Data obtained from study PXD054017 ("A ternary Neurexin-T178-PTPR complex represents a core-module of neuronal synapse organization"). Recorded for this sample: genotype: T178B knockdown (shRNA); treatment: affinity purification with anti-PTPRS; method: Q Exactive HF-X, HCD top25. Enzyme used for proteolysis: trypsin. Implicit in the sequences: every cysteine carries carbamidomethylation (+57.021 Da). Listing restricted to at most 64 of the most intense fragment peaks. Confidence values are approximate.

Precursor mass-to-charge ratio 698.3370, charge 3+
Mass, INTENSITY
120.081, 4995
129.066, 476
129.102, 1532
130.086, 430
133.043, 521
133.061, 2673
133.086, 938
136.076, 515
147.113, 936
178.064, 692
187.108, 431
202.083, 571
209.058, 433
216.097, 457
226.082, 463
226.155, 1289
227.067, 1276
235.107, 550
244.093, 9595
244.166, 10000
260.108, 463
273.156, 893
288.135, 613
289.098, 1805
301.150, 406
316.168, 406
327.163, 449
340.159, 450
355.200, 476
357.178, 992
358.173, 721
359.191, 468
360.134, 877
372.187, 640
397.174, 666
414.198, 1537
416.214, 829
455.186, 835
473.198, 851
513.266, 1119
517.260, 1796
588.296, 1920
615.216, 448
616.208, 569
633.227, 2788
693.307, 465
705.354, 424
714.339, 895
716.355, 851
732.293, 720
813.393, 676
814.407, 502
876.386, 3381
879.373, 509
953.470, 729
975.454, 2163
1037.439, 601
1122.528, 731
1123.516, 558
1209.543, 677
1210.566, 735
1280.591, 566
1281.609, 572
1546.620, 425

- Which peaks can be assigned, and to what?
  y(1)+ +K 147.113
y(2)+ +P 244.166
y(3)+ +D 359.191
y(4)+ +G 416.214
y(5)+ +T 517.260
y(6)+ +A 588.296
y(7)+ +Q 716.355
y(8)+ +C 876.386
y(9)+ +V 975.454
y(10)+ +F 1122.528
y(11)+ +S 1209.543
y(12)+ +A 1280.591
b(2)+ +DQ 244.093
b(3)+ +I 357.178
b(4)+ +G 414.198
b(5)+ +V 513.266
b(8)+ +SGG 714.339
y(1)-H2O+ 129.102
y(1)-NH3+ 130.086
y(2)-H2O+ 226.155
b(2)-H2O+ 226.082
b(2)-NH3+ 227.067
b(4)-NH3+ 397.174
b(11)-H2O+ 953.470
a(2)+ 216.097
int VS 187.108
int SGG 202.083
int SF 235.107
int VC 260.108
int CQ 289.098
int QAT 301.150
int QATG 358.173
int CQA 360.134
immonium F 120.081
immonium C(cam) 133.043

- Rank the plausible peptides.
  DQIGVSGGVASFVCQATGDPK (99%)

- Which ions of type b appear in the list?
  b2, b3, b4, b5 and b8.

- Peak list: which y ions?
  y1, y2, y3, y4, y5, y6, y7, y8, y9, y10, y11 and y12.

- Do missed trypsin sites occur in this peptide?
  Zero missed sites.